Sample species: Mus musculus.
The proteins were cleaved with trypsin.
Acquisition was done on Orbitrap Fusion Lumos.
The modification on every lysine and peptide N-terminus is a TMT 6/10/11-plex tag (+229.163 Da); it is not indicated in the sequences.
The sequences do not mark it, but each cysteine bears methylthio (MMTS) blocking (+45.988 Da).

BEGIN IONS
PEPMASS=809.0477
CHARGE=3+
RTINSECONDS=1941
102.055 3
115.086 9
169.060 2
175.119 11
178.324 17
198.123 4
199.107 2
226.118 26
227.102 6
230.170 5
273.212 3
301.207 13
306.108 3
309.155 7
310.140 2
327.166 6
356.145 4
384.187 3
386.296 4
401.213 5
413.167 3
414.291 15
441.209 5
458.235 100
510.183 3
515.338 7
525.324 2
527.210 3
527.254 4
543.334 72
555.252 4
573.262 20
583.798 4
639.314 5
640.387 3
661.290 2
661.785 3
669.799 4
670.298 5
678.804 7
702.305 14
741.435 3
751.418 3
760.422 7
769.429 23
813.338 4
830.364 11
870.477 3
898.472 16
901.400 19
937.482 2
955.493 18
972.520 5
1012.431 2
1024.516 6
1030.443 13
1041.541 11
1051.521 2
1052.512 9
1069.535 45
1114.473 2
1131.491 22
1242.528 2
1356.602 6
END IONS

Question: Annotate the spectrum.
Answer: 458.235 = y4, 543.334 = b3, 1069.535 = b8, 226.118 = PQ internal, 769.429 = b5, 1131.491 = y10, 573.262 = y5, 901.400 = y8, 955.493 = b7, 898.472 = b6, 414.291 = b2, 702.305 = y6, 1030.443 = y9, 301.207 = b1, 830.364 = y7, 175.119 = y1, 1041.541 = a8, 1052.512 = b8-NH3, 309.155 = PQT-H2O internal, 678.804 = y12++, 515.338 = a3, 1356.602 = y12, 227.102 = EP internal, 327.166 = PQT internal, 401.213 = y3, 230.170 = tag ion, 441.209 = y4-NH3, 670.298 = y12-NH3++, 198.123 = PQ-CO internal, 669.799 = y12-H2O++, 813.338 = y7-NH3, 555.252 = y5-H2O, 356.145 = EPE internal, 386.296 = a2, 751.418 = b5-H2O, 741.435 = a5, 527.210 = PEEGN internal, 870.477 = a6, 273.212 = a1, 640.387 = b4, 102.055 = E immonium, 384.187 = y3-NH3, 413.167 = PEEG internal, 1242.528 = y11-NH3, 199.107 = EP-CO internal, 525.324 = b3-H2O, 1114.473 = y10-NH3, 937.482 = b7-H2O, 1051.521 = b8-H2O, 1012.431 = y9-H2O

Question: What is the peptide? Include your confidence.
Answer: ALEPEEGNPQTEAQEN[+0.9840]GPER (99%)

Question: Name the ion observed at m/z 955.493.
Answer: m/z 955.493 is due to b7, that is, the first 7 residues (ALEPEEG), charge 1+.